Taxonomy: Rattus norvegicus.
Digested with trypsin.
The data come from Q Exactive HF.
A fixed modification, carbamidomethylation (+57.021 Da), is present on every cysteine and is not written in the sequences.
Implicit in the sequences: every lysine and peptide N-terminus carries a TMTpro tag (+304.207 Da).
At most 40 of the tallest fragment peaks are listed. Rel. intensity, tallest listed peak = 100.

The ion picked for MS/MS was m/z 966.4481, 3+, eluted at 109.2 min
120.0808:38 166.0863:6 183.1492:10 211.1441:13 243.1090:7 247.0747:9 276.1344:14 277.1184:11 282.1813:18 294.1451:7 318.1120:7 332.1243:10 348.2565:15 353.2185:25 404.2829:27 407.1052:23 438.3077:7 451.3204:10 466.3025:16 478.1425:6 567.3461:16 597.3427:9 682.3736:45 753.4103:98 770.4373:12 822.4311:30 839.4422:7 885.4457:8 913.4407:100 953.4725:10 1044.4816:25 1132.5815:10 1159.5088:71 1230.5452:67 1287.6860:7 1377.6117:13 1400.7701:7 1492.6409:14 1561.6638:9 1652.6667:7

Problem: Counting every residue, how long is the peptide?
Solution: Residues: 22.

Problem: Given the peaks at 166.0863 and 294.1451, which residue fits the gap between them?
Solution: The gap comes to 128.0588. The residue that fits is glutamine (Q), residue mass 128.0586.

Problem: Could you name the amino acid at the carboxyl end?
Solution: F = phenylalanine.

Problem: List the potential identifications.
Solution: {"VYDACMDAFDCLPLAALMNQQF": "99%"}

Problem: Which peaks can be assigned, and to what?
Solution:
b5	913.4407
b4	753.4103
b7	1159.5088
b8	1230.5452
b3	682.3736
imm. F	120.0808
b1	404.2829
b6	1044.4816
internal-PLAA	353.2185
internal-CMD	407.1052
internal-PLA	282.1813
internal-PLAAL	466.3025
b2	567.3461
b10	1492.6409
y2-H2O	276.1344
b9	1377.6117
internal-LP	211.1441
y2-NH3	277.1184
internal-LP-CO	183.1492
y10	1132.5815
internal-MD	247.0747
internal-PLAALM	597.3427
a5	885.4457
y2	294.1451
internal-NQ	243.1090
b11	1652.6667
internal-MDA	318.1120
internal-DACM	478.1425
y1	166.0863

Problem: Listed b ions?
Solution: b1, b2, b3, b4, b5, b6, b7, b8, b9, b10 and b11.